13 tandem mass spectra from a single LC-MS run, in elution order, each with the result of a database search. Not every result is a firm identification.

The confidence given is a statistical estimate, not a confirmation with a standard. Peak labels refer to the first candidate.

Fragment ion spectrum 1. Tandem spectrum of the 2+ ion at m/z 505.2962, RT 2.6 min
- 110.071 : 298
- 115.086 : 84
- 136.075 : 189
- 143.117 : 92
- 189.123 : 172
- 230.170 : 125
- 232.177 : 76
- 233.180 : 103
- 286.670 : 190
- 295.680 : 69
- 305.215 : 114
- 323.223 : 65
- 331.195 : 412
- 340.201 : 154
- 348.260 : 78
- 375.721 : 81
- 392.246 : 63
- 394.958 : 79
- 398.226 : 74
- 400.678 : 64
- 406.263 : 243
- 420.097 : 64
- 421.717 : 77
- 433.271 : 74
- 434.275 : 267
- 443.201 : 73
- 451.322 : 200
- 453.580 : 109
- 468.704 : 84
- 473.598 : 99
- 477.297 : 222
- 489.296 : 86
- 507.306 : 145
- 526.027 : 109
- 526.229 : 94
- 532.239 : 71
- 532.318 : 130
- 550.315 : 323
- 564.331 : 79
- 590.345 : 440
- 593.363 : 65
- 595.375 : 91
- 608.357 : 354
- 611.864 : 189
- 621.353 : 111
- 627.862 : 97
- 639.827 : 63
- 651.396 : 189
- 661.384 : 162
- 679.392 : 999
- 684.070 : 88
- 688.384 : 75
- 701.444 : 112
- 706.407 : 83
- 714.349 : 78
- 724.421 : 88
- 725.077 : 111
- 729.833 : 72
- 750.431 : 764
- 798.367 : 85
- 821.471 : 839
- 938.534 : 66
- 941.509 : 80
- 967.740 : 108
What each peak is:
| m/z | ion |
|---|---|
| 189.123 | y2+ |
| 305.215 | cleaved tag |
| 331.195 | y4+ |
| 406.263 | b1+ |
| 489.296 | b2-H2O+ |
| 507.306 | b2+ |
| 590.345 | b3-H2O+ |
| 608.357 | b3+ |
| 651.396 | a4+ |
| 661.384 | b4-H2O+ |
| 679.392 | b4+ |
| 750.431 | b5+ |
| 821.471 | b6+ |
Peptide call: [+304.2071]-TTTAAAVA (confidence 99%)
Molecular formula: C37[13C]7H77N9[15N]2O15; Calculated mass: 1008.5776 Da

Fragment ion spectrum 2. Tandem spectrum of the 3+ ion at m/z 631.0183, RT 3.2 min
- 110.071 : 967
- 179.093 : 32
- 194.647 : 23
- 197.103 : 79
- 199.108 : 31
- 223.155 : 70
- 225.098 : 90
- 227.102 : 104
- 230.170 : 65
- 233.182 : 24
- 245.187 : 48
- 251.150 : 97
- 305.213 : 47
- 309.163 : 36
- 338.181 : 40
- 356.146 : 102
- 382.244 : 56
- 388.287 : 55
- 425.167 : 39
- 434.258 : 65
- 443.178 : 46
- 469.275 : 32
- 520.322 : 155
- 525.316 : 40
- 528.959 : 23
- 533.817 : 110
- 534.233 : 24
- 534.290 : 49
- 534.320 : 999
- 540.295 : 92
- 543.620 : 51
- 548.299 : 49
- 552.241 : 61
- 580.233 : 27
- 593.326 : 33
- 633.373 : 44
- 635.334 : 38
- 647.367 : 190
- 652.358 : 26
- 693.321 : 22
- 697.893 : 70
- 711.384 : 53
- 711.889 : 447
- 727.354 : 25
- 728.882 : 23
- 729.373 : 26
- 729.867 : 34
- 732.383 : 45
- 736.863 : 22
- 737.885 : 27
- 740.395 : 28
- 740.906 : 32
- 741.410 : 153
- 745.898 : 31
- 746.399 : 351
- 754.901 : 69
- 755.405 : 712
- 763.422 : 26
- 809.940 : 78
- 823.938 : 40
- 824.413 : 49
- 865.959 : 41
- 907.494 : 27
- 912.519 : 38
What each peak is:
| m/z | ion |
|---|---|
| 110.071 | H immonium |
| 197.103 | internal SH-CO |
| 199.108 | internal PE-CO |
| 223.155 | internal HL-CO |
| 225.098 | internal SH |
| 227.102 | internal PE |
| 245.187 | y2+ |
| 251.150 | internal HL |
| 305.213 | cleaved tag |
| 338.181 | internal SHL |
| 356.146 | internal PEE |
| 382.244 | y3+ |
| 434.258 | b1+ |
| 443.178 | internal PEES |
| 469.275 | y4+ |
| 525.316 | b4-H2O++ |
| 534.320 | b4++ |
| 548.299 | b2+ |
| 580.233 | internal PEESH |
| 635.334 | b3+ |
| 647.367 | b6++ |
| 693.321 | internal PEESHL |
| 711.889 | b7++ |
| 727.354 | y6+ |
| 746.399 | b8-H2O++ |
| 755.405 | b8++ |
| 823.938 | b9++ |
| 824.413 | y7+ |
Peptide call: [+304.2071]-ENSK[+304.2071]PEESHLL (confidence 99%)
Molecular formula: C70[13C]14H137N17[15N]4O27; Calculated mass: 1890.0344 Da

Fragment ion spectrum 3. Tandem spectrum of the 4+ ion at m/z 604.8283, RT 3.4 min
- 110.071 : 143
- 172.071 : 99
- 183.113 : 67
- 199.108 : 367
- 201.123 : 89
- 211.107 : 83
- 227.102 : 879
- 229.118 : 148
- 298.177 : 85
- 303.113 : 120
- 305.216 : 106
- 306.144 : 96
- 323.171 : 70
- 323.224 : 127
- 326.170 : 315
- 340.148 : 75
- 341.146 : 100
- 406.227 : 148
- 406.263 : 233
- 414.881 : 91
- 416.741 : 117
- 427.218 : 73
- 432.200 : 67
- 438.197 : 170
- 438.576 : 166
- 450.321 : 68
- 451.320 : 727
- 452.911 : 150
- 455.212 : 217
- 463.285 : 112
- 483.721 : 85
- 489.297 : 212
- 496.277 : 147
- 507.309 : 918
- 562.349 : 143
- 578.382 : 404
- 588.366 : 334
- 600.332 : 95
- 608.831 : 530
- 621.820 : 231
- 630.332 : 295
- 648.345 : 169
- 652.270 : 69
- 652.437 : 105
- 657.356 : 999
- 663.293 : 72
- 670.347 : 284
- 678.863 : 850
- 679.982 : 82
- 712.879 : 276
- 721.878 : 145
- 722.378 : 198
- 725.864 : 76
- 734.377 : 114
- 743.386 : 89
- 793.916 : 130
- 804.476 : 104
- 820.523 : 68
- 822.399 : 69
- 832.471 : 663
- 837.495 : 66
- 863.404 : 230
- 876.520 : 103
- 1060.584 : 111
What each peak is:
| m/z | ion |
|---|---|
| 110.071 | H immonium |
| 183.113 | internal TV-H2O |
| 199.108 | internal PE-CO |
| 201.123 | internal TV |
| 211.107 | internal EV-H2O |
| 227.102 | internal PE |
| 229.118 | internal EV |
| 298.177 | internal TVP |
| 305.216 | cleaved tag |
| 323.171 | internal PPQ |
| 326.170 | internal VPE |
| 341.146 | internal PQD |
| 406.263 | b1+ |
| 427.218 | internal TVPE |
| 438.197 | internal PPQD |
| 451.320 | y1+ |
| 452.911 | y9+++ |
| 455.212 | internal PEVE |
| 489.297 | b2-H2O+ |
| 507.309 | b2+ |
| 578.382 | a3+ |
| 588.366 | b3-H2O+ |
| 600.332 | precursor-H2O++++ |
| 621.820 | y8-NH3++ |
| 630.332 | y8++ |
| 652.270 | internal PQDSHS |
| 670.347 | y9-NH3++ |
| 678.863 | y9++ |
| 734.377 | y10-H2O++ |
| 743.386 | y10++ |
| 804.476 | a5+ |
| 832.471 | b5+ |
| 1060.584 | b7+ |
Peptide call: [+304.2071]-TTVPEVEPPQDSHSR[+0.9840]K[+304.2071] (confidence 25%) / [+304.2071]-TTVPEVEPPQ[+0.9840]DSHSRK[+304.2071] (confidence 10%) / other (confidence 65%)
Localization is not certain.

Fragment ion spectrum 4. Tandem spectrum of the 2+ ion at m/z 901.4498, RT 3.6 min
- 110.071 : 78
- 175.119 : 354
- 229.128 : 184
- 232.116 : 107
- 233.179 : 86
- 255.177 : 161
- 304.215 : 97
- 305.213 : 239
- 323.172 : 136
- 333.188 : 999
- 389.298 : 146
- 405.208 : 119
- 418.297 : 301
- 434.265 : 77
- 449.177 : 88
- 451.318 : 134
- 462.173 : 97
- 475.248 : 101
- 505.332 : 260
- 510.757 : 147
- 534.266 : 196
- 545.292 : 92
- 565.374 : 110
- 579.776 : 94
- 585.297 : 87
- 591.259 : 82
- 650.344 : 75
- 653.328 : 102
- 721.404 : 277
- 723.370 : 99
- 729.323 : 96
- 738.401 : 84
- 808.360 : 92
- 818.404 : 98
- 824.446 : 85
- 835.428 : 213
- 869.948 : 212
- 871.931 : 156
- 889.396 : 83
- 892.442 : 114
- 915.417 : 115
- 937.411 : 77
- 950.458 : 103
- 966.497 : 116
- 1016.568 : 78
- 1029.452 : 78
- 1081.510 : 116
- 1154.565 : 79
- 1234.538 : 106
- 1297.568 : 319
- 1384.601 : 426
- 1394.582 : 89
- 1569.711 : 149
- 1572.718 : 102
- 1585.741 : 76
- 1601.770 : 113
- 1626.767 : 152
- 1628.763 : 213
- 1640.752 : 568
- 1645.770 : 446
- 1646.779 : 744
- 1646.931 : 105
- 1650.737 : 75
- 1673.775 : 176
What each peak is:
| m/z | ion |
|---|---|
| 175.119 | y1+ |
| 229.128 | y2-NH3+ |
| 305.213 | cleaved tag |
| 333.188 | y3+ |
| 418.297 | b1+ |
| 505.332 | b2+ |
| 721.404 | b4+ |
| 818.404 | y8-H2O+ |
| 892.442 | precursor-H2O++ |
| 950.458 | y9+ |
| 966.497 | b6+ |
| 1081.510 | y10+ |
| 1154.565 | b8+ |
| 1297.568 | y12+ |
| 1384.601 | y13+ |
Peptide call: [+304.2071]-LSSEMNTSTVN[+0.9840]SAR (confidence 95%)
Molecular formula: C66[13C]7H125N19[15N]2O29S; Calculated mass: 1800.8848 Da

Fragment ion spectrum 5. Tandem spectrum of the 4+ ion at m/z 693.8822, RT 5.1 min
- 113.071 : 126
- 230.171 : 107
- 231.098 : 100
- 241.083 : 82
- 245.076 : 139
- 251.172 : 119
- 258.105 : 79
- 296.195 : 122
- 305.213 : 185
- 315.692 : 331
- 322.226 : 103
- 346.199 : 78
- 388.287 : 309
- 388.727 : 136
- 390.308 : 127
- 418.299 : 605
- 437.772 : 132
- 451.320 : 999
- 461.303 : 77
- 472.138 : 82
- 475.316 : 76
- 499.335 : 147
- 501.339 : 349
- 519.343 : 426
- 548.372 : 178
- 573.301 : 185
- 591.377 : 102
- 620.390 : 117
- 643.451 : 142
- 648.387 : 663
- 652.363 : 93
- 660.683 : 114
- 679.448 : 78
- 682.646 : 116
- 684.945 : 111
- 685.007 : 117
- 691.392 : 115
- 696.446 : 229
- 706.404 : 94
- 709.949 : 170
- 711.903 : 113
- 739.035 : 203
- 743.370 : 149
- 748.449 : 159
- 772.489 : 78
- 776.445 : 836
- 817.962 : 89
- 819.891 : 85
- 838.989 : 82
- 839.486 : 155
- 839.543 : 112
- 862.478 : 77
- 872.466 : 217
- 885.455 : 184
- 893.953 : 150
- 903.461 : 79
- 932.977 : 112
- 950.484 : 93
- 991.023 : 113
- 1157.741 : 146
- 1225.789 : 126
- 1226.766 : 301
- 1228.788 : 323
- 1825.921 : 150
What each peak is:
| m/z | ion |
|---|---|
| 231.098 | internal TE |
| 245.076 | internal ED |
| 296.195 | y2-NH3++ |
| 305.213 | cleaved tag |
| 390.308 | a1+ |
| 418.299 | b1+ |
| 451.320 | y1+ |
| 501.339 | b2-H2O+ |
| 519.343 | b2+ |
| 591.377 | y2-NH3+ |
| 620.390 | a3+ |
| 648.387 | b3+ |
| 691.392 | internal K[+304.2071]EE |
| 706.404 | y3-NH3+ |
| 709.949 | b7++ |
| 748.449 | a4+ |
| 772.489 | internal PLK[+304.2071]E |
| 776.445 | b4+ |
| 838.989 | b9++ |
| 839.486 | b9++ isotope |
| 885.455 | y9-NH3++ |
| 950.484 | y5-NH3+ |
Peptide call: [+304.2071]-ITEQPLK[+304.2071]EEEDEDR[+0.9840]K[+304.2071] (confidence 90%)
Molecular formula: C101[13C]21H201N23[15N]6O42; Calculated mass: 2771.5011 Da

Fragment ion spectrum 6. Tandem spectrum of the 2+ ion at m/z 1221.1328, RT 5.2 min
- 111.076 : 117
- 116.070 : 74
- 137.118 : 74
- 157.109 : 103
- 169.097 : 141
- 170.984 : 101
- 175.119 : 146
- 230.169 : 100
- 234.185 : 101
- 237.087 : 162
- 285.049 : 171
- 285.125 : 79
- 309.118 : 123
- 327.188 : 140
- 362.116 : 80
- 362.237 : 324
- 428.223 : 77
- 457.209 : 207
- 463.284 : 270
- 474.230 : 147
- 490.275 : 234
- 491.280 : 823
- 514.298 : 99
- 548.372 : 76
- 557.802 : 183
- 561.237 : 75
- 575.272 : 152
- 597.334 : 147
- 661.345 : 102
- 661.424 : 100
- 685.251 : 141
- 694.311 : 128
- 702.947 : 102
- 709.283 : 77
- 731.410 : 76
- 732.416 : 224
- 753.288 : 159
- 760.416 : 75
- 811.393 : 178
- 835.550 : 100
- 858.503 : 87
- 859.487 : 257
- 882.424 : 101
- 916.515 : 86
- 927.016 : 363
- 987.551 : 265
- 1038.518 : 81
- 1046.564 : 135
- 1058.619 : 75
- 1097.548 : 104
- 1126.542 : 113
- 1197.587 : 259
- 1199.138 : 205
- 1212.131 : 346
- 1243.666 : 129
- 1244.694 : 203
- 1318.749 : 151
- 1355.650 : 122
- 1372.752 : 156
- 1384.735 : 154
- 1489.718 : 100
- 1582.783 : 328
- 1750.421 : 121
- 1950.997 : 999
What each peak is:
| m/z | ion |
|---|---|
| 157.109 | y1-H2O+ |
| 175.119 | y1+ |
| 362.237 | b1+ |
| 457.209 | y4-NH3+ |
| 463.284 | a2+ |
| 474.230 | y4+ |
| 491.280 | b2+ |
| 661.345 | b4+ |
| 760.416 | b5+ |
| 811.393 | y8-NH3+ |
| 859.487 | b6+ |
| 916.515 | b7+ |
| 987.551 | b8+ |
| 1126.542 | y12+ |
| 1197.587 | y13+ |
| 1212.131 | precursor-H2O++ |
| 1244.694 | b11+ |
| 1355.650 | y15+ |
| 1372.752 | b13+ |
| 1582.783 | y18+ |
| 1950.997 | y22+ |
Peptide call: [+304.2071]-GEP[+15.9949]GVVGAVGTAGPSGPSGLP[+15.9949]GER (confidence 75%) / other (confidence 25%)

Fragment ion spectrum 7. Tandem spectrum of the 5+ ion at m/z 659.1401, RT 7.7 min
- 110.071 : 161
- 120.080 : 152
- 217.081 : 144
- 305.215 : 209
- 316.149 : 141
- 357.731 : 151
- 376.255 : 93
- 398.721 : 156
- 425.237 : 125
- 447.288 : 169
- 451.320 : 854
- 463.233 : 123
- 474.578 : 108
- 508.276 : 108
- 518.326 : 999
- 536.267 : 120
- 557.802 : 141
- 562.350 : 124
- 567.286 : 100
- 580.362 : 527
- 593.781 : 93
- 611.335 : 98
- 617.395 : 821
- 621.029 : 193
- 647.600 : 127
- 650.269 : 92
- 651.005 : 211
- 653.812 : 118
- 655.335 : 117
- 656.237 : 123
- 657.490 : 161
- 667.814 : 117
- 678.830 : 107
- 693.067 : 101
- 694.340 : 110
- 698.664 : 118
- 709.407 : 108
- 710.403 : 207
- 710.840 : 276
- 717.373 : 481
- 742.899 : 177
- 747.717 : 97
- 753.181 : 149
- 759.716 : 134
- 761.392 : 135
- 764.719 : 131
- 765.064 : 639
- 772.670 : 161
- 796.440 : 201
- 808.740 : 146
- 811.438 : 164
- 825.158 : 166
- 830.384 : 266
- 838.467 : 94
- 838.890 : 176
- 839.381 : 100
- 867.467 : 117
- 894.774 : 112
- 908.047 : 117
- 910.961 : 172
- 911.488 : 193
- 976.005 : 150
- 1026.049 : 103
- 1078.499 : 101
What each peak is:
| m/z | ion |
|---|---|
| 110.071 | H immonium |
| 120.080 | F immonium |
| 217.081 | internal SE |
| 305.215 | cleaved tag |
| 316.149 | internal SEV |
| 376.255 | b1+ |
| 398.721 | y4++ |
| 425.237 | y5-H2O++ |
| 447.288 | b2+ |
| 451.320 | y1+ |
| 518.326 | b3+ |
| 562.350 | y2-H2O+ |
| 580.362 | y2+ |
| 617.395 | b4+ |
| 651.005 | b15+++ |
| 655.335 | precursor-NH3^5 |
| 709.407 | y3+ |
| 742.899 | b11++ |
| 764.719 | b18+++ |
| 796.440 | y4+ |
| 867.467 | y5+ |
| 911.488 | b14++ |
| 976.005 | b15++ |
Peptide call: [+304.2071]-AAAVPVEFQ[+0.9840]EHHLSEVQNMASEEK[+304.2071] with an M+2 precursor (confidence 75%) / [+304.2071]-AAAVPVEFQEHHLSEVQN[+0.9840]MASEEK[+304.2071] with an M+2 precursor (confidence 10%) / other (confidence 15%)

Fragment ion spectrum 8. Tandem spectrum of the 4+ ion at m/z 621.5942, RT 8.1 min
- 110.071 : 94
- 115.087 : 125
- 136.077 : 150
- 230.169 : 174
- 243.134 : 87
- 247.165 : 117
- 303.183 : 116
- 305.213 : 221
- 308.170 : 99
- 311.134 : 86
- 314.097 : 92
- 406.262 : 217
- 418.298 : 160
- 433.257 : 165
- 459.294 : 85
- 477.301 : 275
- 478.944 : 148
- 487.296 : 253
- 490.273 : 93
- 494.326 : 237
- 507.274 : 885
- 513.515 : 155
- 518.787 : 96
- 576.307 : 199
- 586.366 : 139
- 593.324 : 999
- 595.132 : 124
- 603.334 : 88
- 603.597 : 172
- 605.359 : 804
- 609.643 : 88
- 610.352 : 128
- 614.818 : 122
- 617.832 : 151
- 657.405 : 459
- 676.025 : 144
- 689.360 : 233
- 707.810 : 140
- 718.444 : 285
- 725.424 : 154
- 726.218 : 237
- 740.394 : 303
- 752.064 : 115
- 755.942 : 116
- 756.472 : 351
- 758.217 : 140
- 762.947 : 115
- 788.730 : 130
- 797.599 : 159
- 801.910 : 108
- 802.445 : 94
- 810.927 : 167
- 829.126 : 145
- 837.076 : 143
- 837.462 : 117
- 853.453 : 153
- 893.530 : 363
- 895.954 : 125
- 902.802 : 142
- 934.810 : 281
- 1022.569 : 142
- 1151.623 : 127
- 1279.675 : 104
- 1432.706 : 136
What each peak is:
| m/z | ion |
|---|---|
| 110.071 | H immonium |
| 305.213 | cleaved tag |
| 308.170 | internal HVA |
| 406.262 | b1+ |
| 459.294 | b2-H2O+ |
| 477.301 | b2+ |
| 487.296 | y4+ |
| 576.307 | y10++ |
| 586.366 | y5+ |
| 605.359 | b3+ |
| 657.405 | y6+ |
| 718.444 | b4+ |
| 756.472 | y7+ |
| 893.530 | y8+ |
| 1022.569 | y9+ |
| 1151.623 | y10+ |
Peptide call: [+304.2071]-TAQLERSLQ[+0.9840]EEHVAVAQLR (confidence 50%) / [+304.2071]-TAQLERSLQEEHVAVAQLR with an M+1 precursor (confidence 40%)
A deamidated peptide is hard to tell from a heavier isotope of the unmodified one.

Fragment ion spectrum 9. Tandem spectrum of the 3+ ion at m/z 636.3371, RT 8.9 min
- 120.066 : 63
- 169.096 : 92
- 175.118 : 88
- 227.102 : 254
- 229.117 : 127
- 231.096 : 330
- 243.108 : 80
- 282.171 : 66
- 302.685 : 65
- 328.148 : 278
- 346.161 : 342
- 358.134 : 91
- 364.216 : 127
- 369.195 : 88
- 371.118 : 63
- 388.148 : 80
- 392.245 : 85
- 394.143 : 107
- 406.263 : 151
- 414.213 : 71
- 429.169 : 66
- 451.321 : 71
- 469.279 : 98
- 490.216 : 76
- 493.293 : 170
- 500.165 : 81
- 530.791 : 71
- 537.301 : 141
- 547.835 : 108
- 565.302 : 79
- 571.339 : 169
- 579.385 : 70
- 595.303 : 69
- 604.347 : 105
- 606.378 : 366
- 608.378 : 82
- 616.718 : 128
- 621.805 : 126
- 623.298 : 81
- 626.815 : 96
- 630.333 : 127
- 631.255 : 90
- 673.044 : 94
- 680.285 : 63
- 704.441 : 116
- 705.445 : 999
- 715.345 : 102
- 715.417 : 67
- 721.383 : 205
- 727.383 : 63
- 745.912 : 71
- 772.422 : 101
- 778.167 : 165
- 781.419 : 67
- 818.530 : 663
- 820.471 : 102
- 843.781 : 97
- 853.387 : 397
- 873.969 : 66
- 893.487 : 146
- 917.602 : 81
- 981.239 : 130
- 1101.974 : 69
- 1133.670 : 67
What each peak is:
| m/z | ion |
|---|---|
| 120.066 | y1+ |
| 227.102 | internal PE |
| 229.117 | internal VE |
| 231.096 | y2-H2O+ |
| 243.108 | internal NQ |
| 328.148 | y3-H2O+ |
| 346.161 | y3+ |
| 358.134 | internal DNQ |
| 388.148 | internal SADN |
| 406.263 | b1+ |
| 493.293 | b2+ |
| 606.378 | b3+ |
| 630.333 | precursor-H2O+++ |
| 705.445 | b4+ |
| 818.530 | b5+ |
| 917.602 | b6+ |
| 1133.670 | b8+ |
Peptide call: [+304.2071]-TSLVIVESADNQPET (confidence 99%)
Molecular formula: C75[13C]7H136N18[15N]2O31; Calculated mass: 1905.9856 Da

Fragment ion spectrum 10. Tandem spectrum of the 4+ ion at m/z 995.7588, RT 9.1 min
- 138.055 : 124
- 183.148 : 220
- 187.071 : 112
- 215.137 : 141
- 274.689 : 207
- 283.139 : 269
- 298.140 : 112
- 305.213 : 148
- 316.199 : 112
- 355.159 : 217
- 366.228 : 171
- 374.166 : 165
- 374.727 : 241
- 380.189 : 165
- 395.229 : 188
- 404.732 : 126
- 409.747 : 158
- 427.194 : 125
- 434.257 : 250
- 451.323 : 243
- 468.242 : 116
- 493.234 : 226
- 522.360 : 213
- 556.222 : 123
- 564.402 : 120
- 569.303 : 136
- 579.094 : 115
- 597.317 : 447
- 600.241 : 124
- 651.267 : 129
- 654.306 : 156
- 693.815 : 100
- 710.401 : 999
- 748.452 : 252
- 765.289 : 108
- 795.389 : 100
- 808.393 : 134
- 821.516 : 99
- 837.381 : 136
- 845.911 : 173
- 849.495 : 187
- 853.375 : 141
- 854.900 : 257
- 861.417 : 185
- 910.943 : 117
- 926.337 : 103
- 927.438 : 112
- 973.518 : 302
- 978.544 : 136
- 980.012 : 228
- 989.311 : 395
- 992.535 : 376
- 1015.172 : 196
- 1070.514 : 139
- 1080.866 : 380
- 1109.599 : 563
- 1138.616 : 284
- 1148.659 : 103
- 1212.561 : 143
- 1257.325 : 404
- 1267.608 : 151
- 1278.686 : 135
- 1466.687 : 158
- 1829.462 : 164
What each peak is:
| m/z | ion |
|---|---|
| 283.139 | internal PGQ |
| 298.140 | internal EPA |
| 305.213 | cleaved tag |
| 355.159 | internal EPAG |
| 374.727 | y4++ |
| 380.189 | internal PGQP |
| 395.229 | internal PPLS |
| 434.257 | b1+ |
| 451.323 | y1+ |
| 468.242 | internal PAGLE |
| 522.360 | y2+ |
| 597.317 | b2+ |
| 710.401 | b3+ |
| 748.452 | y4+ |
| 849.495 | y5+ |
| 978.544 | y6+ |
| 992.535 | b6+ |
| 1148.659 | y8+ |
| 1267.608 | b21++ |
Peptide call: [+304.2071]-EYIPGQPPLSQSSDSSPTRN[+0.9840]SEPAGLETPEAK[+304.2071] with an M+1 precursor (confidence 65%) / [+304.2071]-EYIPGQPPLSQ[+0.9840]SSDSSPTRNSEPAGLETPEAK[+304.2071] with an M+1 precursor (confidence 20%) / other (confidence 15%)

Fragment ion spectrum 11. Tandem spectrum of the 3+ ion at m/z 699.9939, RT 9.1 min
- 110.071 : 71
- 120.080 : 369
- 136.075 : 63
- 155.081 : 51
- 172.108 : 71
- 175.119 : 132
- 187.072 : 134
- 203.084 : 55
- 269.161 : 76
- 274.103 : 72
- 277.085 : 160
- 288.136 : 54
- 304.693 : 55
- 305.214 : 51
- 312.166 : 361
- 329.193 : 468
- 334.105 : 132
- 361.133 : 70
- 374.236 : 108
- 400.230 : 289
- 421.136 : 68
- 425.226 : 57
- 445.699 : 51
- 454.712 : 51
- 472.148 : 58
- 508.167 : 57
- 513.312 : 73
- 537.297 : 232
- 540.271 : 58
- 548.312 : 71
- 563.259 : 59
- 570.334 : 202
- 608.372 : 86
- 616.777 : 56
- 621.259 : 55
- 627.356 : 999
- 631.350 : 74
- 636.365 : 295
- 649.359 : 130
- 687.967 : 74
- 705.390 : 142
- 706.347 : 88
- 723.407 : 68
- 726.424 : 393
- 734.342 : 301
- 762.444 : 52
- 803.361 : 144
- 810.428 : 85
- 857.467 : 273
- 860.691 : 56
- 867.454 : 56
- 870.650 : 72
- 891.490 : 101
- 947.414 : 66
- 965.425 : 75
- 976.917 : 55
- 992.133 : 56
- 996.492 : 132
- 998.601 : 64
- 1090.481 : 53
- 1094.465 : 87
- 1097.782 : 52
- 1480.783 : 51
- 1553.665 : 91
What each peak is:
| m/z | ion |
|---|---|
| 136.075 | Y immonium |
| 155.081 | internal PG |
| 175.119 | y1+ |
| 187.072 | internal GE |
| 274.103 | internal SGE |
| 277.085 | internal EM[+15.9949] |
| 288.136 | internal MVG |
| 305.214 | cleaved tag |
| 312.166 | y3-NH3+ |
| 329.193 | y3+ |
| 334.105 | internal GEM[+15.9949] |
| 361.133 | internal SSGE |
| 400.230 | y4+ |
| 421.136 | internal SGEM[+15.9949] |
| 513.312 | y5+ |
| 537.297 | b2-H3PO4+ |
| 570.334 | y6+ |
| 627.356 | y7+ |
| 636.365 | b3-H3PO4+ |
| 706.347 | a3+ |
| 726.424 | y8+ |
| 734.342 | b3+ |
| 803.361 | b4-H2O+ |
| 810.428 | b5-H3PO4+ |
| 857.467 | y9+ |
| 867.454 | b6-H3PO4+ |
| 947.414 | b6-H2O+ |
| 965.425 | b6+ |
| 996.492 | b7-H3PO4+ |
| 1094.465 | b7+ |
Peptide call: [+304.2071]-S[+79.9663]YVSSGEM[+15.9949]MVGGLAPGR (confidence 98%)
Molecular formula: C79[13C]7H142N21[15N]2O31PS2; Calculated mass: 2096.9597 Da

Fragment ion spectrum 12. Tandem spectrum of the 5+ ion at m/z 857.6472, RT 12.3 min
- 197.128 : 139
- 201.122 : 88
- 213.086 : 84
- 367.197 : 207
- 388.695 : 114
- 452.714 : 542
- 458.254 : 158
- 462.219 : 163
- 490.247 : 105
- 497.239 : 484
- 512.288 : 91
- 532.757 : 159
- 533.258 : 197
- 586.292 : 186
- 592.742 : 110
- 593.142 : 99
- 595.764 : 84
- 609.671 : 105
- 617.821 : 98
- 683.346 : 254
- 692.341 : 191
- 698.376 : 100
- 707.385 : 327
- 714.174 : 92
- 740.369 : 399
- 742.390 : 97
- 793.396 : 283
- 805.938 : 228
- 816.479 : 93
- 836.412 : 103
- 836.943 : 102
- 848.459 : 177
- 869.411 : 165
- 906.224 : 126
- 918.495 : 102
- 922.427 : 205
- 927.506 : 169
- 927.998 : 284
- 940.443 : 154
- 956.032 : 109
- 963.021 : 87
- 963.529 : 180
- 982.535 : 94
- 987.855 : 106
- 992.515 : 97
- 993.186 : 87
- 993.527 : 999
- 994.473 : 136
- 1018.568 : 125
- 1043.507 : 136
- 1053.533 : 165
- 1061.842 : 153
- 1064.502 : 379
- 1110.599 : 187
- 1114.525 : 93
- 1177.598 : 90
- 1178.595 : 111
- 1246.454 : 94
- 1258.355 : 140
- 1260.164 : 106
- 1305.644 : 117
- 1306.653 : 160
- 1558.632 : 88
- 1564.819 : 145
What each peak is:
| m/z | ion |
|---|---|
| 367.197 | internal APPT |
| 462.219 | y10-NH3++ |
| 512.288 | internal PVLMA |
| 586.292 | y6+ |
| 683.346 | y7+ |
| 692.341 | b3+ |
| 740.369 | y8+ |
| 793.396 | b4+ |
| 869.411 | y9+ |
| 922.427 | b5+ |
| 940.443 | y10+ |
| 993.186 | y27+++ |
| 993.527 | y27+++ isotope |
| 1053.533 | y11+ |
| 1064.502 | b7+ |
| 1177.598 | b8+ |
| 1178.595 | b8+ isotope |
| 1305.644 | b10+ |
| 1306.653 | b10+ isotope |
| 1564.819 | y16+ |
Peptide call: [+304.2071]-EEETEAAIGAPPTATEGPETK[+304.2071]PVLMALAEGPGAEGPR with an M+2 precursor (confidence 90%)
Molecular formula: C173[13C]14H303N43[15N]4O64S; Calculated mass: 4281.1972 Da

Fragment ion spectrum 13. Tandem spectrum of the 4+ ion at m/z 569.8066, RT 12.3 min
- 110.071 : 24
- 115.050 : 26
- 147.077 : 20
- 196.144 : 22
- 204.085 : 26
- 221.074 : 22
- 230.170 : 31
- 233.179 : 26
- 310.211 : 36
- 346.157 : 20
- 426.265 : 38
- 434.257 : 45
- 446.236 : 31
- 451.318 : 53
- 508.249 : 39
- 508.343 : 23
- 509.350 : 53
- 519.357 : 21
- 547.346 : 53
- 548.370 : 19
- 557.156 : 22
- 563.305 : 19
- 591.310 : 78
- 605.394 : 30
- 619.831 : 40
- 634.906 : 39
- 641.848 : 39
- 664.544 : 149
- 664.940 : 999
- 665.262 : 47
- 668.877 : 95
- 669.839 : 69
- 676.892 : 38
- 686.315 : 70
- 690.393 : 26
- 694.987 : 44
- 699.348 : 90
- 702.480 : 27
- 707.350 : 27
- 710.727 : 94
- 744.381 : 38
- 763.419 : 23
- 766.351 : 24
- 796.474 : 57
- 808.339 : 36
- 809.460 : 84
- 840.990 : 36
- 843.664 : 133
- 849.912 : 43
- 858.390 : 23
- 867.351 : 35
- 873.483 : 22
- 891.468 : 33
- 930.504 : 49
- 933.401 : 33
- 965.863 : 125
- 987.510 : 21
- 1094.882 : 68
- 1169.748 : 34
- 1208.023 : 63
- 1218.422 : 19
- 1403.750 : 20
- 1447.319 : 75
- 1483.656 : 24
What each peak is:
| m/z | ion |
|---|---|
| 434.257 | b1+ |
| 547.346 | b2+ |
| 563.305 | y9-H2O++ |
| 763.419 | b4+ |
| 891.468 | b5+ |
| 987.510 | y8+ |
Peptide call: [+304.2071]-ELSEQIQ[+0.9840]RALQLEEER (confidence 30%) / other (confidence 70%)

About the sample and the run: The biological source of the sample is Homo sapiens. Conditions of this sample: run type: fraction series; material: spinal cord tissue; extract: high-pH reversed-phase peptide fraction; fraction: 57. Protease used: trypsin. Acquired on Orbitrap Astral with HCD.